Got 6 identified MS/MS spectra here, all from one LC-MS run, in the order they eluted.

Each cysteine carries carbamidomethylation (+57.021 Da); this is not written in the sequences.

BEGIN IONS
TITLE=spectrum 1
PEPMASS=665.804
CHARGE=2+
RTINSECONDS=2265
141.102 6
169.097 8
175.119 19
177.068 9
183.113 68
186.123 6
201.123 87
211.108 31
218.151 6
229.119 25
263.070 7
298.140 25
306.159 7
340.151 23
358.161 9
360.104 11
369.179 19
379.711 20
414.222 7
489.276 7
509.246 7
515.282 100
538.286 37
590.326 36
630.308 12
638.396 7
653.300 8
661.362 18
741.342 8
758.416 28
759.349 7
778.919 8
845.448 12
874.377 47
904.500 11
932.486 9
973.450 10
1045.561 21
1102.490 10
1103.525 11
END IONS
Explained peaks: {"141.102": "PA-CO internal", "169.097": "PA internal", "201.123": "a2", "211.108": "b2-H2O", "218.151": "y2", "229.119": "b2", "298.140": "PAE internal", "340.151": "b3-H2O", "358.161": "b3", "360.104": "DED internal", "369.179": "PAEA internal", "515.282": "y5", "630.308": "y6", "741.342": "y7-H2O", "759.349": "y7", "874.377": "y8", "973.450": "y9", "1102.490": "y10"}
Candidate sequences:
- EVEVDEDPAEAK [99%]
PTMs: none; Source protein: Heat shock protein 90 (KK1_030235, A0A151S032); Order taken from the database: E1-V2, P8-E10, A11-K12

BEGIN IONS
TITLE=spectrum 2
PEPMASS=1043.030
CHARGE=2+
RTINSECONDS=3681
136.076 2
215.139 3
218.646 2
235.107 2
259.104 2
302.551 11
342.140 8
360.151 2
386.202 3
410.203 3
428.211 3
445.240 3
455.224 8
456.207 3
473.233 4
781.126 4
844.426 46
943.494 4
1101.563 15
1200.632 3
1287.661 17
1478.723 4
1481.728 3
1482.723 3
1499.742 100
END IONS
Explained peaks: {"215.139": "b2", "259.104": "GNS internal", "360.151": "TGNS internal", "386.202": "b4", "445.240": "a5", "455.224": "b5-H2O", "456.207": "b5-NH3", "473.233": "b5", "844.426": "y8", "943.494": "y9", "1101.563": "y11", "1200.632": "y12", "1287.661": "y13", "1481.728": "y15-H2O", "1482.723": "y15-NH3", "1499.742": "y15"}
Candidate sequences:
- ITGNSIPDSVSAVPNATNATR [90%]
PTMs: none; Source protein: Acyl-CoA-binding domain-containing protein 4 (KK1_010463, A0A151TW45); Order taken from the database: I1-T2, G3-N4, P7-D8, S11-A12, P14-R21

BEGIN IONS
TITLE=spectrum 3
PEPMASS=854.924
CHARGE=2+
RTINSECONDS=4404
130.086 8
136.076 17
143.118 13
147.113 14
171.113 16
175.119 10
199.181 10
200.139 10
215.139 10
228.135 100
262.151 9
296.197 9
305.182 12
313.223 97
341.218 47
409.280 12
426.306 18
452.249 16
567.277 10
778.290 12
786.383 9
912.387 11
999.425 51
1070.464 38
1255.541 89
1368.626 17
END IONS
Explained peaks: {"130.086": "y1-NH3", "143.118": "a2", "147.113": "y1", "171.113": "b2", "200.139": "a3", "228.135": "b3", "305.182": "y3", "313.223": "a4", "341.218": "b4", "452.249": "y4", "567.277": "y5", "912.387": "y8", "999.425": "y9", "1070.464": "y10", "1255.541": "y12", "1368.626": "y13"}
Candidate sequences:
- LGGLLGQASSEEDFTGK [99%]
PTMs: none; Source protein: Leucine aminopeptidase 1 (KK1_031097, A0A151RXM3); Order taken from the database: L1-G2, G6-Q7, S10-E12, T15-G16

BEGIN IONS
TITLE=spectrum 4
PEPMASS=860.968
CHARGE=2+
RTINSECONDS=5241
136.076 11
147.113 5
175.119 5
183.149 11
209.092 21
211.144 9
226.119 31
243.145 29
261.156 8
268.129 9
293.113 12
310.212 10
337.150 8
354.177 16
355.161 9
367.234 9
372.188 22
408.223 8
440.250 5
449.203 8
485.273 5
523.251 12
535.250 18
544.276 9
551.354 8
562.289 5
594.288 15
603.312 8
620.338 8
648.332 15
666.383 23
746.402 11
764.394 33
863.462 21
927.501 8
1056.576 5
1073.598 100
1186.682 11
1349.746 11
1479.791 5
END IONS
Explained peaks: {"136.076": "imm Y", "147.113": "y1", "183.149": "IP-CO internal", "211.144": "IP internal", "226.119": "b2-NH3", "243.145": "b2", "261.156": "y2", "293.113": "EY internal", "310.212": "PIV internal", "354.177": "b3-H2O", "355.161": "b3-NH3", "367.234": "PIVG internal", "372.188": "b3", "408.223": "y3", "523.251": "y4", "535.250": "b4", "551.354": "PIVGLA internal", "594.288": "y5", "620.338": "a5", "648.332": "b5", "764.394": "y7", "863.462": "y8", "1056.576": "y10-NH3", "1073.598": "y10", "1186.682": "y11", "1349.746": "y12"}
Candidate sequences:
- NKEYIPIVGLADFNK [99%]
PTMs: none; Source protein: Aspartate aminotransferase (KK1_011411, A0A151TDQ6); Order taken from the database: N1-K2, P6-I7, G9-L10

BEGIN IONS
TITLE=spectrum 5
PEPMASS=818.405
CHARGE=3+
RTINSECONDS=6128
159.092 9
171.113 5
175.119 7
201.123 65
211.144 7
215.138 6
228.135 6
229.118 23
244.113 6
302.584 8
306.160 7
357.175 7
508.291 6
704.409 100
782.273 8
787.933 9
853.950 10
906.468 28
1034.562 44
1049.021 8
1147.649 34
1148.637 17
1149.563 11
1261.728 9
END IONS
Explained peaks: {"175.119": "y1", "201.123": "a2", "229.118": "b2", "357.175": "b3", "508.291": "y4", "704.409": "y6", "787.933": "y15++", "906.468": "y8", "1034.562": "y9", "1049.021": "y19++", "1147.649": "y10"}
Candidate sequences:
- DLQEDFMGGAEIIKSDPVVSFR [90%]
PTMs: none; Source protein: Elongation factor 2 (KK1_029179, A0A151S2W2); Order taken from the database: D1-L2, E4-M7, G8-I12, S15-D16, P17-V18, V19-F21

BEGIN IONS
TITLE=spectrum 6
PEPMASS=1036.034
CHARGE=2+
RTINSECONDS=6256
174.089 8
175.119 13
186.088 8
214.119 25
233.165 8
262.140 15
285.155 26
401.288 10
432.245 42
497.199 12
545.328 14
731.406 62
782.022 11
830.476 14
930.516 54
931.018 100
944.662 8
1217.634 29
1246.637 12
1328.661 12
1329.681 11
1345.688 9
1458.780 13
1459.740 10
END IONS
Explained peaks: {"186.088": "NA internal", "214.119": "b2", "262.140": "y2", "285.155": "b3", "432.245": "y4", "545.328": "y5", "731.406": "y6", "830.476": "y7", "1217.634": "y11", "1328.661": "y12-NH3", "1345.688": "y12", "1458.780": "y13"}
Candidate sequences:
- VNAEGAALQGSGWVWLGLDK [99%]
PTMs: none; Order taken from the database: V1-N2, E4-A7, G10-W13, G17-L18, D19-K20

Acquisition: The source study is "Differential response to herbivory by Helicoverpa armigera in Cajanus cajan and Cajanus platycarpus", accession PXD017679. Taxonomy: Cajanus cajan. Digestion enzyme: trypsin. Spectrometer: Q Exactive HF.